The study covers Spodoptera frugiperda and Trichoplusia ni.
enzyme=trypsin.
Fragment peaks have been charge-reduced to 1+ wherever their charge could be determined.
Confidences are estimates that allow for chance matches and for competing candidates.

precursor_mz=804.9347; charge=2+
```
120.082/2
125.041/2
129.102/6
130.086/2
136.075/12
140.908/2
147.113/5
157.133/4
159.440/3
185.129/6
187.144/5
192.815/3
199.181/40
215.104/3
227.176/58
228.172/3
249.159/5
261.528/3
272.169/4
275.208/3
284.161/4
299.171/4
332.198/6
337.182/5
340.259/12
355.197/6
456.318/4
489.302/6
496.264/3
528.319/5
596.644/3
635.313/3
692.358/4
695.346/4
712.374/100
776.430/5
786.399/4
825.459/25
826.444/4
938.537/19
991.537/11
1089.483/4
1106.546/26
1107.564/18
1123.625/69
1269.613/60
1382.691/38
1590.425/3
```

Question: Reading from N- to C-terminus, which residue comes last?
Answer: Lysine, i.e. K.

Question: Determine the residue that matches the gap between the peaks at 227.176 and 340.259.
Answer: The gap equals 113.083 and corresponds to leucine or isoleucine (L/I), which has a residue mass of 113.084.

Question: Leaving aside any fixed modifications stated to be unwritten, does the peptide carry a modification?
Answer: None to report.

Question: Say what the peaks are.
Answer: y1+ +K 147.113, y2+ +K 275.208, y6+ 776.430, y8++ +TN 496.264, y10+ +YD 1269.613, y10++ 635.313, y11+ +L 1382.691, b2+ +LL 227.176, b3+ +L 340.259, b9+ 1106.546, y1-H2O+ 129.102, y1-NH3+ 130.086, a2+ 199.181, Imm-Y 136.075

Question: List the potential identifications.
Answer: LLLYDTNSWDLKK
Estimated confidence: near certain
Lower-ranked matches: none in contention

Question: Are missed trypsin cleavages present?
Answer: Missed cleavage count: 1; located after K12.

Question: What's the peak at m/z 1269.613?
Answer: The peak at m/z 1269.613 is assigned to y10+, which represents the last 10 residues (YDTNSWDLKK), charge 1+.

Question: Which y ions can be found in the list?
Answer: y1, y2, y6, y8, y10 and y11.